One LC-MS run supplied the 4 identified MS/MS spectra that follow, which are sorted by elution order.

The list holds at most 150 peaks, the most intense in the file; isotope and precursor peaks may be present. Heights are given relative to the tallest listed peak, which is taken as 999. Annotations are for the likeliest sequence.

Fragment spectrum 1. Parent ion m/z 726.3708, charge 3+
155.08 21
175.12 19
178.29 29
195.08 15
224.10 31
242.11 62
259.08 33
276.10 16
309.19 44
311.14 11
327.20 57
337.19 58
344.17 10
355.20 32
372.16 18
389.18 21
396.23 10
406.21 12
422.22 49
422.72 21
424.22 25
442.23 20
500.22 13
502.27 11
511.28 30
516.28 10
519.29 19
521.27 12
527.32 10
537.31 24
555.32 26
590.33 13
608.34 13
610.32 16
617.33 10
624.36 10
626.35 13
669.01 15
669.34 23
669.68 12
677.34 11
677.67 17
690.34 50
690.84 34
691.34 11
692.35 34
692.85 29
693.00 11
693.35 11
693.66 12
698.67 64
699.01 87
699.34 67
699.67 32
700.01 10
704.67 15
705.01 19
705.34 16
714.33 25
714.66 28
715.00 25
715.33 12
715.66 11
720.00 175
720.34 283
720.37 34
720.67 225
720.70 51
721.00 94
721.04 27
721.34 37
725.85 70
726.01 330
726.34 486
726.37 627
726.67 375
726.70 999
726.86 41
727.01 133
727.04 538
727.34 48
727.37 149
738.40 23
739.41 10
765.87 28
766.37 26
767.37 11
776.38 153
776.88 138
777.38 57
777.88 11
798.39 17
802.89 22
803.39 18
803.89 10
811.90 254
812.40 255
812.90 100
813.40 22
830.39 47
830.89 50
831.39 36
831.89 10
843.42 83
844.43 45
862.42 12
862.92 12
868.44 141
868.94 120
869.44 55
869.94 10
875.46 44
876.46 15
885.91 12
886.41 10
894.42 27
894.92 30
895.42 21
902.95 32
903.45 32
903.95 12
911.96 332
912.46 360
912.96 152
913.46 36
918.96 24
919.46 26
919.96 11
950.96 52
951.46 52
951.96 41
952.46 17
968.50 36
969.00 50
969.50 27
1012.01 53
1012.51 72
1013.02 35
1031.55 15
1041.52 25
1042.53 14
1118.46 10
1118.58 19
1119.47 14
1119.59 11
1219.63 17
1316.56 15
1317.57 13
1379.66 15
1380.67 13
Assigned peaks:
175.12 → y1
511.28 → y5
624.36 → y6
738.40 → y7
875.46 → y8
1031.55 → y10
516.28 → y10^2+
1118.58 → y11
1219.63 → y12
610.32 → y12^2+
1379.66 → y13
690.34 → y13^2+
776.38 → y15^2+
811.90 → y16^2+
868.44 → y17^2+
911.96 → y18^2+
968.50 → y19^2+
1012.01 → y20^2+
155.08 → b2
242.11 → b3
355.20 → b4
442.23 → b5
555.32 → b6
626.35 → b7
802.89 → y16-H2O^2+
902.95 → y18-H2O^2+
224.10 → b3-H2O
337.19 → b4-H2O
424.22 → b5-H2O
537.31 → b6-H2O
608.34 → b7-H2O
327.20 → a4
527.32 → a6
720.37 → parent-H2O^3+
726.37 → parent^3+
422.22 → int. HNIG
690.84 → y13^2+ iso1
691.34 → y13^2+ iso2
720.70 → parent-H2O^3+ iso1
721.04 → parent-H2O^3+ iso2
726.70 → parent^3+ iso1
727.04 → parent^3+ iso2
727.37 → parent^3+ iso3
739.41 → y7 iso1
776.88 → y15^2+ iso1
777.38 → y15^2+ iso2
777.88 → y15^2+ iso3
803.39 → y16-H2O^2+ iso1
803.89 → y16-H2O^2+ iso2
812.40 → y16^2+ iso1
812.90 → y16^2+ iso2
813.40 → y16^2+ iso3
868.94 → y17^2+ iso1
869.44 → y17^2+ iso2
869.94 → y17^2+ iso3
876.46 → y8 iso1
903.45 → y18-H2O^2+ iso1
903.95 → y18-H2O^2+ iso2
912.46 → y18^2+ iso1
912.96 → y18^2+ iso2
913.46 → y18^2+ iso3
969.00 → y19^2+ iso1
969.50 → y19^2+ iso2
1012.51 → y20^2+ iso1
1013.02 → y20^2+ iso2
1119.59 → y11 iso1
1380.67 → y13 iso1
Peptide call: GPSISIATAC(cam)TSGVHNIGHAAR
How sure: 0.99
Bond coverage: 15 of 21
Another precursor seems to contribute: QM(ox)LQEM(ox)GREPTPEELAER (3+), giving b2 276.10, b3 389.18, y5 617.33, y7 843.42, y9 1041.52

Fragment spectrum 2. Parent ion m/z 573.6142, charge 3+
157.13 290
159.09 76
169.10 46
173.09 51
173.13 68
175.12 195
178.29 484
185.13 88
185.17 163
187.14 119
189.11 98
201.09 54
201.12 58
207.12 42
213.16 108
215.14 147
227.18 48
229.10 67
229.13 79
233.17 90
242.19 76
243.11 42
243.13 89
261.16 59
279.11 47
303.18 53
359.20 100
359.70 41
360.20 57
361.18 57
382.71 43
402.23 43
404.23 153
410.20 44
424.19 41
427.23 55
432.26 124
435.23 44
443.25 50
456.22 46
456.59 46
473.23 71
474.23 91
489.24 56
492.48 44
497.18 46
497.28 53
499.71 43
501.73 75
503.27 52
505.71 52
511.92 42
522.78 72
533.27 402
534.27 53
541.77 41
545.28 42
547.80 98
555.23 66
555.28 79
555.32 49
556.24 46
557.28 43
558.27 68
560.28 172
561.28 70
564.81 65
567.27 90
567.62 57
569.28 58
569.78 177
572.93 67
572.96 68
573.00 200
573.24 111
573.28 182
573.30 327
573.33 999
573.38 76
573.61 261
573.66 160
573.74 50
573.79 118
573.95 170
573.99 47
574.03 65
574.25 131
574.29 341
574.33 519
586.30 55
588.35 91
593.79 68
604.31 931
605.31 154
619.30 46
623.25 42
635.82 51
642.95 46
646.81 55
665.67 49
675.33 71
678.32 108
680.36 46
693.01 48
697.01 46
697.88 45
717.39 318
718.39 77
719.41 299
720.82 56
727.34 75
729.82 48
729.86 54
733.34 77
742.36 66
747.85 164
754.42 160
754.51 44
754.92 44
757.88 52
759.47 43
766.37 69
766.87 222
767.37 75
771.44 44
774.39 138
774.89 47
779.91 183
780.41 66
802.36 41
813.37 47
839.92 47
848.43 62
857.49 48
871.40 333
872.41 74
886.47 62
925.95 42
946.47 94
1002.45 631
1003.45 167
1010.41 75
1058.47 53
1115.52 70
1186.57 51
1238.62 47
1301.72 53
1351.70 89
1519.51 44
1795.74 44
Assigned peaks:
175.12 → y1
303.18 → y2
404.23 → y3
533.27 → y4
604.31 → y5
717.39 → y6
359.20 → y6^2+
848.43 → y7
489.24 → y8^2+
742.36 → b6
871.40 → b7
1002.45 → b8
501.73 → b8^2+
1115.52 → b9
558.27 → b9^2+
1186.57 → b10
593.79 → b10^2+
586.30 → y5-H2O
567.62 → parent-H2O^3+
573.61 → parent^3+
359.70 → y6^2+ iso1
534.27 → y4 iso1
605.31 → y5 iso1
718.39 → y6 iso1
872.41 → b7 iso1
1003.45 → b8 iso1
Peptide call: KFM(ox)VGYEMLAETQR
How sure: 0.99
Bond coverage: 8 of 13

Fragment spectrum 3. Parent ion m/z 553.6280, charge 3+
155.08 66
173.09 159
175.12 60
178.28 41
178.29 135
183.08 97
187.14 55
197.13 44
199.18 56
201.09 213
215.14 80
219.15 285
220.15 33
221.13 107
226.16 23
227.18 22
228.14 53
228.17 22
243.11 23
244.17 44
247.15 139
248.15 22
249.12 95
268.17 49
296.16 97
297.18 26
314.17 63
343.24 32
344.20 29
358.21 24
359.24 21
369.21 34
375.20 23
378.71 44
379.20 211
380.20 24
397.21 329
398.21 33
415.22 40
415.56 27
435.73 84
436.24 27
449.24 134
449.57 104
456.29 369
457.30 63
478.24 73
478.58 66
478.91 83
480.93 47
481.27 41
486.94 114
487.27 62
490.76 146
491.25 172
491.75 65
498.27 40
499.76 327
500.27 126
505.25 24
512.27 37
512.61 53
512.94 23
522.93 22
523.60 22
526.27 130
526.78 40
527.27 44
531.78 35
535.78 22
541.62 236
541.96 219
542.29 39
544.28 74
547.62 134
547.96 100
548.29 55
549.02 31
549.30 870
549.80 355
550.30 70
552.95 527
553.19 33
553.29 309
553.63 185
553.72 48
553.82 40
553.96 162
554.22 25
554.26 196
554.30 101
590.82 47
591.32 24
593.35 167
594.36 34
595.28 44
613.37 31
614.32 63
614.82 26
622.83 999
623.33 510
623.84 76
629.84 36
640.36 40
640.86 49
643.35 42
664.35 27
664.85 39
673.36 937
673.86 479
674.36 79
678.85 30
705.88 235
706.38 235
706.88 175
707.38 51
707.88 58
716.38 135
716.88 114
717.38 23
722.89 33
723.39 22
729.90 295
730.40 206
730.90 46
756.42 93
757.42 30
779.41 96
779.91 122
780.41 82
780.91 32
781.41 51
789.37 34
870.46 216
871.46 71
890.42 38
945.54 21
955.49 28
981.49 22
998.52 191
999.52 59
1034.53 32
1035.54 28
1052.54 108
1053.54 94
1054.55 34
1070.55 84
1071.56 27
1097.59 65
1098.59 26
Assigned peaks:
175.12 → y1
359.24 → y3
456.29 → y4
593.35 → y5
297.18 → y5^2+
756.42 → y6
378.71 → y6^2+
870.46 → y7
435.73 → y7^2+
998.52 → y8
499.76 → y8^2+
1097.59 → y9
549.30 → y9^2+
622.83 → y10^2+
673.36 → y11^2+
449.24 → y11^3+
729.90 → y12^2+
486.94 → y12^3+
201.09 → b2
314.17 → b3
415.22 → b4
981.49 → y8-NH3
491.25 → y8-NH3^2+
614.32 → y10-NH3^2+
664.35 → y11-H2O^2+
664.85 → y11-NH3^2+
183.08 → b2-H2O
296.16 → b3-H2O
397.21 → b4-H2O
544.28 → b5-H2O
643.35 → b6-H2O
173.09 → a2
547.62 → parent-H2O^3+
553.63 → parent^3+
187.14 → int. LT-CO
197.13 → int. LT-H2O
215.14 → int. LT
219.15 → int. FV-CO
221.13 → int. TF-CO
228.14 → int. VQ
243.11 → int. QN
247.15 → int. FV
249.12 → int. TF
375.20 → int. FVQ
220.15 → int. FV-CO iso1
248.15 → int. FV iso1
398.21 → b4-H2O iso1
436.24 → y7^2+ iso1
449.57 → y11^3+ iso1
457.30 → y4 iso1
487.27 → y12^3+ iso1
491.75 → y8-NH3^2+ iso1
500.27 → y8^2+ iso1
547.96 → parent-H2O^3+ iso1
548.29 → parent-H2O^3+ iso2
549.80 → y9^2+ iso1
550.30 → y9^2+ iso2
553.96 → parent^3+ iso1
554.30 → parent^3+ iso2
594.36 → y5 iso1
614.82 → y10-NH3^2+ iso1
623.33 → y10^2+ iso1
623.84 → y10^2+ iso2
673.86 → y11^2+ iso1
674.36 → y11^2+ iso2
730.40 → y12^2+ iso1
730.90 → y12^2+ iso2
757.42 → y6 iso1
871.46 → y7 iso1
999.52 → y8 iso1
1098.59 → y9 iso1
Peptide call: EALTFVQNYHPALR
How sure: 0.99
Bond coverage: 11 of 13

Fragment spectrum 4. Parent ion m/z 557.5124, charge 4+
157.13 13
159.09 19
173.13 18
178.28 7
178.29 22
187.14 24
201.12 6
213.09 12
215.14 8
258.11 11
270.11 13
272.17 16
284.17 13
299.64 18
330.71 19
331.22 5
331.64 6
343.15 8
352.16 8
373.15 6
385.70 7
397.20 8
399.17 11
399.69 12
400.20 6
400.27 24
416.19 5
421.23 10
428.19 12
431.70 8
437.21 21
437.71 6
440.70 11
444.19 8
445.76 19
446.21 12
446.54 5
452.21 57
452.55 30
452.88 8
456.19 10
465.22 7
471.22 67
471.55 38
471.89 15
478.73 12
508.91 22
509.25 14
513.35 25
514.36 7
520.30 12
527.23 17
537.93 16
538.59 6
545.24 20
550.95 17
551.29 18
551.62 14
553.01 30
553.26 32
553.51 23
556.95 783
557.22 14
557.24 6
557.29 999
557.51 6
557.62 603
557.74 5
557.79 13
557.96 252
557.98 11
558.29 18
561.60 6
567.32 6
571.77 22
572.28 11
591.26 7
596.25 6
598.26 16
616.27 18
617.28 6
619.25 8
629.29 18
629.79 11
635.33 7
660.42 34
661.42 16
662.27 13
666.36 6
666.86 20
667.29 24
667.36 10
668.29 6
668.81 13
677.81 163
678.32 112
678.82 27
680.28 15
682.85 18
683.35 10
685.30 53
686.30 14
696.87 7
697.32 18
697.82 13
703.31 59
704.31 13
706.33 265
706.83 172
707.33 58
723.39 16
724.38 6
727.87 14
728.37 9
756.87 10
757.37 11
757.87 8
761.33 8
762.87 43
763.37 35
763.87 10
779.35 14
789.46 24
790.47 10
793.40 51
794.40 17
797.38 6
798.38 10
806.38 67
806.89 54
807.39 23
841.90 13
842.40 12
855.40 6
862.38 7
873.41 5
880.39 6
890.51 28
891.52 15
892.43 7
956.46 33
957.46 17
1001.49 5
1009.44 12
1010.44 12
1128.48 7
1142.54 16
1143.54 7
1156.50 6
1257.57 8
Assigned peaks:
284.17 → y2
421.23 → y3
520.30 → y4
635.33 → y5
793.40 → y7
397.20 → y7^2+
956.46 → y8
478.73 → y8^2+
1142.54 → y9
571.77 → y9^2+
1257.57 → y10
629.29 → y10^2+
677.81 → y11^2+
452.21 → y11^3+
706.33 → y12^2+
471.22 → y12^3+
762.87 → y13^2+
508.91 → y13^3+
806.38 → y14^2+
537.93 → y14^3+
841.90 → y15^2+
561.60 → y15^3+
892.43 → y16^2+
258.11 → b3
444.19 → b4
545.24 → b5
616.27 → b6
703.31 → b7
873.41 → b9
668.81 → y11-H2O^2+
697.32 → y12-H2O^2+
797.38 → y14-H2O^2+
527.23 → b5-H2O
598.26 → b6-H2O
685.30 → b7-H2O
798.38 → b8-H2O
855.40 → b9-H2O
416.19 → a4
553.01 → parent-H2O^4+
553.26 → parent-NH3^4+
557.51 → parent^4+
173.13 → int. SI-CO
201.12 → int. SI
213.09 → int. PD
270.11 → int. GPD
373.15 → int. GEW
399.17 → int. PDW
446.21 → int. WTAS
456.19 → int. GPDW
619.25 → int. PDWYG
159.09 → Imm-W
452.55 → y11^3+ iso1
452.88 → y11^3+ iso2
471.55 → y12^3+ iso1
471.89 → y12^3+ iso2
509.25 → y13^3+ iso1
553.51 → parent-NH3^4+ iso1
572.28 → y9^2+ iso1
617.28 → b6 iso1
629.79 → y10^2+ iso1
678.32 → y11^2+ iso1
678.82 → y11^2+ iso2
686.30 → b7-H2O iso1
697.82 → y12-H2O^2+ iso1
704.31 → b7 iso1
706.83 → y12^2+ iso1
707.33 → y12^2+ iso2
763.37 → y13^2+ iso1
763.87 → y13^2+ iso2
794.40 → y7 iso1
806.89 → y14^2+ iso1
807.39 → y14^2+ iso2
842.40 → y15^2+ iso1
957.46 → y8 iso1
1143.54 → y9 iso1
Peptide call: AGEWTASIGPDWYGTDVHHK
How sure: 0.99
Bond coverage: 15 of 19

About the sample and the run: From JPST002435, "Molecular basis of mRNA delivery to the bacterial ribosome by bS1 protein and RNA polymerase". organism=Escherichia coli. Digestion of the proteins employed trypsin. Peptides were fragmented with HCD and the spectra were recorded on Orbitrap Fusion Lumos.